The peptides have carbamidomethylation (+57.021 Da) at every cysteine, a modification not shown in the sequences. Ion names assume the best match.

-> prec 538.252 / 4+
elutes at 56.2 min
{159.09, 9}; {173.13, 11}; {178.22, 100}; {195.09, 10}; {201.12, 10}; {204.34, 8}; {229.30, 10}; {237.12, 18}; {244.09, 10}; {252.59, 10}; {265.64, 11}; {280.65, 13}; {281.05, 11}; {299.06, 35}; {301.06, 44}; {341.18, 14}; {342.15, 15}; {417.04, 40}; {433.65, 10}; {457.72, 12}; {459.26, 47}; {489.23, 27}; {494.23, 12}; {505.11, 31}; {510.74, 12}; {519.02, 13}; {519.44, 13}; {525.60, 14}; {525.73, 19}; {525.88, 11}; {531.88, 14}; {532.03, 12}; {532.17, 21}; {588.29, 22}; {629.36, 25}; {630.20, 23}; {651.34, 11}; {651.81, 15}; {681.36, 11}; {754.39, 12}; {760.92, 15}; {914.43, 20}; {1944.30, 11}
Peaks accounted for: 754.39 = y5, 914.43 = y6 +C, 457.72 = y6++, 195.09 = b2 +GH, 342.15 = b3 +F, 489.23 = b4 +F, 588.29 = b5 +V
First choice: GHFFVEDQIYCEK[+114.0429]HAR
Certainty: fairly confident
Modified residues: a diglycine remnant of ubiquitin on K13; Molecular formula: C95H136N28O28S; Calculated monoisotopic mass: 2148.9800 Da; Protein: PDZ and LIM domain protein 1 (PDLIM1, O00151); Residues: 297-312; Precursor neutral mass: 2148.979 Da

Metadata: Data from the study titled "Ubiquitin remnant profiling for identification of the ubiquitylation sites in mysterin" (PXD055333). Material from Homo sapiens was analysed. Experimental condition: strain: HEK293T; material: cells; extract: K-ε-GG ubiquitin remnant peptide enrichment. The peptides result from digestion with trypsin. Spectra from Orbitrap Fusion Lumos, fragmentation method HCD.